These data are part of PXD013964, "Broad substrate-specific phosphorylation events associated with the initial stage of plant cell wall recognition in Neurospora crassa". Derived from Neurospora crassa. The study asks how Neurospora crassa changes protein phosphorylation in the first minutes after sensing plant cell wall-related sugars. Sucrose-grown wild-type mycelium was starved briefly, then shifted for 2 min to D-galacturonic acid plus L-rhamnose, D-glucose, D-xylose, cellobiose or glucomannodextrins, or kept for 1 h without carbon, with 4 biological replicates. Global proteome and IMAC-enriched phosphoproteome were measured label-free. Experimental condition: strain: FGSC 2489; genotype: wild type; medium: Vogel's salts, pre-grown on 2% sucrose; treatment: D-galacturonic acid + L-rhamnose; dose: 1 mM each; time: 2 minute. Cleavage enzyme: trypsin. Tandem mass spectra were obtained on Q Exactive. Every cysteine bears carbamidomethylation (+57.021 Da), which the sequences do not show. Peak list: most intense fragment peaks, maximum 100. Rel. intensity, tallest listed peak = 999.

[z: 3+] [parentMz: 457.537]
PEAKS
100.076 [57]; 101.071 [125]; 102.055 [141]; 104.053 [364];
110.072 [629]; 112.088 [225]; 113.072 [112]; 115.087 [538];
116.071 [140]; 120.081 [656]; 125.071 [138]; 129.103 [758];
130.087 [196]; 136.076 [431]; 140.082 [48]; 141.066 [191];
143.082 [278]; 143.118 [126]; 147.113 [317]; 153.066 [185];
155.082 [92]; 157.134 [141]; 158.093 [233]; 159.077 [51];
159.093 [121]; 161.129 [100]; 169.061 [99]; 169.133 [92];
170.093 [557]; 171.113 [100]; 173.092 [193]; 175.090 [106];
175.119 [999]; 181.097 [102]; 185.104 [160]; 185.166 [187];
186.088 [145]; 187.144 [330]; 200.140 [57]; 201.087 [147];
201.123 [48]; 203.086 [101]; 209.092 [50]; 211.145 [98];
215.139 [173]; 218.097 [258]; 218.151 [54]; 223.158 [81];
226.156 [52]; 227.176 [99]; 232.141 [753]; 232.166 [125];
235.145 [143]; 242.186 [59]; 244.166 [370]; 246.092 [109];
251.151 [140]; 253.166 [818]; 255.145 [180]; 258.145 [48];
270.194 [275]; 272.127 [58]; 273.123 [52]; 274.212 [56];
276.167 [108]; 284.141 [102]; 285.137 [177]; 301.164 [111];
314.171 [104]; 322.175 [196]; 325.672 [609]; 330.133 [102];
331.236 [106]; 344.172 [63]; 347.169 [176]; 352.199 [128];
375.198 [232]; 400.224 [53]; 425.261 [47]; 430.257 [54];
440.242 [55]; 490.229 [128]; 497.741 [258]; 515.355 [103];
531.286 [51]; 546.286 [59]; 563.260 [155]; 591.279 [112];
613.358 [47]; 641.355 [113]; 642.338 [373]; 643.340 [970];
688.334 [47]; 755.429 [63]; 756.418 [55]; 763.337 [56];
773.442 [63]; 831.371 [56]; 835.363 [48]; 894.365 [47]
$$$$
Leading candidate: NMMAASDFRN[Deamidated]GR (confidence 0.99)
Modifications: deamidation on N10; Chemical formula: C54H87N19O19S2; Monoisotopic mass: 1369.5867 Da; Protein match: Tubulin beta chain (tub-2, P05220); Observed mass: 1369.589 Da; Residues the ladder does not order: N1-M2, A4-D7, F8-R9
Peak labels: y(1) at 175.12 | y(2) at 232.14 | y(3) at 347.17 | y(5) 2+ at 325.67 | y(9) 2+ at 497.74 | y(10) 2+ at 563.26 | b(2) at 246.09 | y(1)-NH3 at 158.09 | y(7)-NH3 at 835.36 | a(2) at 218.10 | immonium M at 104.05 | immonium R-NH3 at 112.09 | immonium F at 120.08